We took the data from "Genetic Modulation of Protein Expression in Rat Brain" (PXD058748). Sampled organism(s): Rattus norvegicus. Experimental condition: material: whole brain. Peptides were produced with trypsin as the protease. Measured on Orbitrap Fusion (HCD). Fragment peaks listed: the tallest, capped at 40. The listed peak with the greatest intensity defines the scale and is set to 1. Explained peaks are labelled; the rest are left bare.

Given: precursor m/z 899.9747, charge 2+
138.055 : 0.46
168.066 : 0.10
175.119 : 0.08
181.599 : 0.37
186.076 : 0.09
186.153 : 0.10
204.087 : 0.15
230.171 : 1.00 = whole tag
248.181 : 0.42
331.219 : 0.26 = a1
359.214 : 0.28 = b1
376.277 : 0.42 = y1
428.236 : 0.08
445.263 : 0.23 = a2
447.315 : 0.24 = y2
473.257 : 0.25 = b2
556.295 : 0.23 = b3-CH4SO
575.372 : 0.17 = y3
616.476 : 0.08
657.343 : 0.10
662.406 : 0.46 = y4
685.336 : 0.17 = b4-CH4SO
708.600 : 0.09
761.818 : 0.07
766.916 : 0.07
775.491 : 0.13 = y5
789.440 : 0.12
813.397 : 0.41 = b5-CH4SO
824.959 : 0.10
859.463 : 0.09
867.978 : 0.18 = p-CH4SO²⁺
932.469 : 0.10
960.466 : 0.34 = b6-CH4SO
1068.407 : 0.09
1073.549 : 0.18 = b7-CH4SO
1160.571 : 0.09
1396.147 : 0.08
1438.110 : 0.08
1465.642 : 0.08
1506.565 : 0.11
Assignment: [+229.1629]-ENM[+15.9949]EQFISQAK[+229.1629] - 99%
Mods: a TMT 6/10/11-plex tag on the N-terminus, oxidation on M3 and a TMT 6/10/11-plex tag on K11
Elemental formula: C72[13C]8H129N17[15N]2O25S
Precursor error: +0.6 ppm
Cleavages seen: 7 of 10
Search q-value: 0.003
Protein: Formin 2 (Fmn2, A0A8I6AUE2)
Protein's organism: Rattus norvegicus
Measured neutral mass: 1797.935 Da